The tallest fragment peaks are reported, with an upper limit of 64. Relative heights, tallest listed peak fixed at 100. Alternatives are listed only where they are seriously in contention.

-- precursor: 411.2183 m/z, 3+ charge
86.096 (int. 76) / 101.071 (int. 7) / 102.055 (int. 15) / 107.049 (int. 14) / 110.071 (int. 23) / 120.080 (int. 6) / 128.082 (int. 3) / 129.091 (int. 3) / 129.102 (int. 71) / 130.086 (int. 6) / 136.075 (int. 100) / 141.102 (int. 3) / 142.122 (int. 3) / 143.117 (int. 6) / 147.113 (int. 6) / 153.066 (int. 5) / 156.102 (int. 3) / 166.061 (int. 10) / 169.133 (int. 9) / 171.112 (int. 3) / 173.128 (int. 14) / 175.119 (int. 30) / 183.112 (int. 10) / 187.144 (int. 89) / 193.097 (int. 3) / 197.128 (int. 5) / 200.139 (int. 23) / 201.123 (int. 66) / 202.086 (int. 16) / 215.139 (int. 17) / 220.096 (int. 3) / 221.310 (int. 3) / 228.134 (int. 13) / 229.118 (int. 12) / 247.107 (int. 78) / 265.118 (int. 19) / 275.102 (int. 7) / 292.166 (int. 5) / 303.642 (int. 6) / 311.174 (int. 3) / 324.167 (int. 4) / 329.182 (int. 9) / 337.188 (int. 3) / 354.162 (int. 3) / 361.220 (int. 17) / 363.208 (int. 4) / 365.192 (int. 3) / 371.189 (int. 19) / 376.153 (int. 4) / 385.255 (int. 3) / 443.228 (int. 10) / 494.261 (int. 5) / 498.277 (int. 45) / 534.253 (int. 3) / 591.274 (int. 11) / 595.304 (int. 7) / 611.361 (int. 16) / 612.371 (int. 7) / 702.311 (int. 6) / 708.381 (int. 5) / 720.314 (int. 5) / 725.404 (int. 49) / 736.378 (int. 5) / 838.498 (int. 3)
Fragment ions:
m/z 136.075: Imm-Y
m/z 86.096: Imm-L/I
m/z 725.404: y5
m/z 498.277: y3
m/z 175.119: y1
m/z 110.071: Imm-H
m/z 265.118: a2
m/z 361.220: y2
m/z 611.361: y4
m/z 102.055: a1
m/z 329.182: TIN internal
m/z 275.102: b2-H2O
m/z 708.381: y5-NH3
m/z 363.208: y5^2
m/z 376.153: b3-H2O
m/z 365.192: NIH internal
Proposed peptide: EYTINIHK[Carboxymethyl]R
Confidence in the match: favoured, 75%
Neutral mass: 1230.633 Da

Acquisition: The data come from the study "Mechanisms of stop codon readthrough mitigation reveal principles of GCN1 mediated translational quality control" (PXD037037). The study covers Caenorhabditis elegans and Homo sapiens. Peptides were generated by digestion with trypsin. Fragmentation: HCD; instrument: Q Exactive HF.